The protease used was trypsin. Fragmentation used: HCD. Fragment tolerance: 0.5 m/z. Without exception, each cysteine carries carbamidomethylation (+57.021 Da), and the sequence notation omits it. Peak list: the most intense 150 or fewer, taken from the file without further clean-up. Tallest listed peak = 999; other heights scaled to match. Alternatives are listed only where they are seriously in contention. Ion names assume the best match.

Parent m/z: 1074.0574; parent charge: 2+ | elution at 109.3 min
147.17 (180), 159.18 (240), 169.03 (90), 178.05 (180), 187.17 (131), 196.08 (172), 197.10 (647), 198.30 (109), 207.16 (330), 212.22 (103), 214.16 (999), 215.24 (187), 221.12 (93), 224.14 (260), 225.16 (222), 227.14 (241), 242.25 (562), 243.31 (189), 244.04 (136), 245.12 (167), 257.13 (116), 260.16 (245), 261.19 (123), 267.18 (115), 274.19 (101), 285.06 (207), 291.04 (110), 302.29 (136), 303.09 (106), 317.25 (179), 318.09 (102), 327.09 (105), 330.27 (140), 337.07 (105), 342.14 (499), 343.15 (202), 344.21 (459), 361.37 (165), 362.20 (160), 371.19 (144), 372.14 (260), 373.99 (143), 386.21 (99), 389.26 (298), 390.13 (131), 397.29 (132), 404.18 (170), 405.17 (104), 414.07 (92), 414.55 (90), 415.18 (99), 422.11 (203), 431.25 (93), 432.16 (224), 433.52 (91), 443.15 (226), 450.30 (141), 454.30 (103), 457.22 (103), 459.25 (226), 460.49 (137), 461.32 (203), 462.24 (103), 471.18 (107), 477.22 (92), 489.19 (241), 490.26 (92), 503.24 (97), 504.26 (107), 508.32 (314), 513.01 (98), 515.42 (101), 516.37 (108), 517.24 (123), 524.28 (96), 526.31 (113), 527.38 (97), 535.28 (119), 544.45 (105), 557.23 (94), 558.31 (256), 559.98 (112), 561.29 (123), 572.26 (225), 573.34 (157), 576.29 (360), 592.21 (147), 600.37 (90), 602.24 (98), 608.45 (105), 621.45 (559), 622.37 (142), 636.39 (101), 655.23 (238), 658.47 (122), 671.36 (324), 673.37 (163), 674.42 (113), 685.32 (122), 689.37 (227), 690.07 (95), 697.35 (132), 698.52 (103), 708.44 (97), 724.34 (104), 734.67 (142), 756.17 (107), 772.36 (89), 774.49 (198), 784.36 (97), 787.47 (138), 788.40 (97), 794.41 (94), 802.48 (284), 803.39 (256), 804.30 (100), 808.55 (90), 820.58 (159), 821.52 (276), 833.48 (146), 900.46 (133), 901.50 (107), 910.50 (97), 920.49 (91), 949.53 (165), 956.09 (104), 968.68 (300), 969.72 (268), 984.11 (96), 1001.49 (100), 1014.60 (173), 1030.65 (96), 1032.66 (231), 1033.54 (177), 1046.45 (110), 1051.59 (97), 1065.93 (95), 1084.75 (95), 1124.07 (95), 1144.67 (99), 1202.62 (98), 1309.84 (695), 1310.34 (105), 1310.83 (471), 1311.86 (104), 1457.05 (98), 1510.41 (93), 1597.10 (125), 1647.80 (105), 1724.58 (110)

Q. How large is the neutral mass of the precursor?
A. Using (m/z − 1.00728) × 2, the mass is 2146.100 Da.

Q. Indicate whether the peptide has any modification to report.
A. No modifications to list.

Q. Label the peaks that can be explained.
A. y1 (147.17), a2 (214.16), b2-H2O (224.14), b2 or y2-H2O (242.25), y2 (260.16), y3 (361.37), b3-H2O (371.19), b3-NH3 (372.14), b3 (389.26), b4-NH3 (459.25), y4 (508.32), b5-NH3 (516.37), b6-H2O (572.26), y5 (621.45), y5 isotope (622.37), b7-H2O (673.37), y6 (734.67), y7 (821.52), y8 (968.68), y11 (1309.84)

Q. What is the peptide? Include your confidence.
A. QLFSGGTFPEDFSILFTIK (confidence 99%)

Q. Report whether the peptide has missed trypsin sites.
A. Zero.

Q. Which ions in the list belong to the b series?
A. b3.

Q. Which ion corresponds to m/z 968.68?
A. m/z 968.68 is labelled y8, which refers to the last 8 residues (FSILFTIK), charge 1+.

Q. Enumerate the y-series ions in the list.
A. y1, y2, y3, y4, y5, y6, y7, y8 and y11.